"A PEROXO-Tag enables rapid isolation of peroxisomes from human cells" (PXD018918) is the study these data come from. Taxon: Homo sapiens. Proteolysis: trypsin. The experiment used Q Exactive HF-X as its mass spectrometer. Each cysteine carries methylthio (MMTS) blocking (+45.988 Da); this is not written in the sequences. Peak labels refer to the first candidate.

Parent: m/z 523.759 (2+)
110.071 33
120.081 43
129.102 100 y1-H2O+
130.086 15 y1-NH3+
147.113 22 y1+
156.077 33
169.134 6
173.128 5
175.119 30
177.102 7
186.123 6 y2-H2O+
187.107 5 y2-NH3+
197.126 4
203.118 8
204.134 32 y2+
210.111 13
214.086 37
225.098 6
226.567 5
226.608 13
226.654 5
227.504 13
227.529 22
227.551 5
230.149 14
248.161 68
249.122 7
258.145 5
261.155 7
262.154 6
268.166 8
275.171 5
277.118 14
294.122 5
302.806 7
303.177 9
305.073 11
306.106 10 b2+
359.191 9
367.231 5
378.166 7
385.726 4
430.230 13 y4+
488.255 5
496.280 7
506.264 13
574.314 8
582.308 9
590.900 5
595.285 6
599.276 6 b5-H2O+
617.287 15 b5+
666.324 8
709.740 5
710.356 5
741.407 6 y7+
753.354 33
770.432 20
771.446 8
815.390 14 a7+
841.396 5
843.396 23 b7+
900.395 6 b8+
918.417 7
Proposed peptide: CRPLTPEGK (confidence 95%)
Modifications: only the fixed ones | Elemental formula: C43H75N13O13S2 | Monoisotopic mass: 1045.5049 Da | Intensity explained: 30% | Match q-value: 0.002 | Source protein: NPC intracellular cholesterol transporter 1 (NPC1, O15118) | Protein positions: 979-987 | Residues whose order the peaks leave open: C1-R2, P3-T5, P6-E7